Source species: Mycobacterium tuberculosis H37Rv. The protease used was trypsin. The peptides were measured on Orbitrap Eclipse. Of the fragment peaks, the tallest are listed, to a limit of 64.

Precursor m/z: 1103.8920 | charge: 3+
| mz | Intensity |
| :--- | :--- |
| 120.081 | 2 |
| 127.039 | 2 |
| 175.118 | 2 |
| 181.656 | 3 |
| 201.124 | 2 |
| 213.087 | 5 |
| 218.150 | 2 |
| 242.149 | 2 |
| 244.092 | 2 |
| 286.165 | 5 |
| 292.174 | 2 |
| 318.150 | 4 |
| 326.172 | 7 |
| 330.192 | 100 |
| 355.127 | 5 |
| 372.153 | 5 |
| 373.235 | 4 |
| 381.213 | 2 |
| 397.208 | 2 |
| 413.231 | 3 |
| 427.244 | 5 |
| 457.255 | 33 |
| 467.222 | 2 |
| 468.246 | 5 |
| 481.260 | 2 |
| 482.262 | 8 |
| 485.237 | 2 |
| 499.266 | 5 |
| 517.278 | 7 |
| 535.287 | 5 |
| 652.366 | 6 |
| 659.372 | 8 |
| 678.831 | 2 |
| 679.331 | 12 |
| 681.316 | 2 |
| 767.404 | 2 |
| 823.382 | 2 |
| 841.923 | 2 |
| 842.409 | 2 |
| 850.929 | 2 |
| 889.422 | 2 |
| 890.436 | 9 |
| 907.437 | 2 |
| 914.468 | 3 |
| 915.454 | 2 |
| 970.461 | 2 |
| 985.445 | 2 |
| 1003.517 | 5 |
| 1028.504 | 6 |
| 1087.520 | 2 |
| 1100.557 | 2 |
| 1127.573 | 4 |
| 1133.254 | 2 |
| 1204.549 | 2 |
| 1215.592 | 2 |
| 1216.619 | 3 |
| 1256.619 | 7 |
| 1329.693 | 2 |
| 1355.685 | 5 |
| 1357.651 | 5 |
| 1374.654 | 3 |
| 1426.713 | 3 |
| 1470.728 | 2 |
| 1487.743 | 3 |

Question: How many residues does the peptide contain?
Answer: 31 residues long.

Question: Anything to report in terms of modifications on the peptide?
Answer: No modifications to list.

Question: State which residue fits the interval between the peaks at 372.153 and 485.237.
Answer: Observed difference: 113.084. Matching residue: leucine or isoleucine (L/I). Residue mass: 113.084.

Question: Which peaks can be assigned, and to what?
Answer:
y2: 218.150
y3: 381.213
y4: 482.262
y6: 652.366
y7: 767.404
y8: 914.468
y9: 1028.504
y10: 1127.573
y11: 1256.619
y12: 1355.685
y13: 1426.713
b2: 244.092
b3: 372.153
b4: 485.237
b8: 907.437
b13: 1374.654
b14: 1487.743
y2-NH3: 201.124
b3-NH3: 355.127
b4-H2O: 467.222
b8-H2O: 889.422
b13-NH3: 1357.651
b13-H2O^2: 678.831
b13-NH3^2: 679.331
b14-NH3: 1470.728
int. AAV: 242.149
int. DIP: 326.172
int. ADIP: 397.208
int. PIAAD: 468.246
Imm-F: 120.081

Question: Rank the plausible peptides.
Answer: QDQLPSTHPIAADIPDLAAVEVNFDGITYAK, 99%

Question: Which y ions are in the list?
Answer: y2, y3, y4, y6, y7, y8, y9, y10, y11, y12 and y13.

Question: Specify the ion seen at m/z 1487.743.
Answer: Ion: b14. m/z: 1487.743. Corresponds to the first 14 residues (QDQLPSTHPIAADI), charge 1+.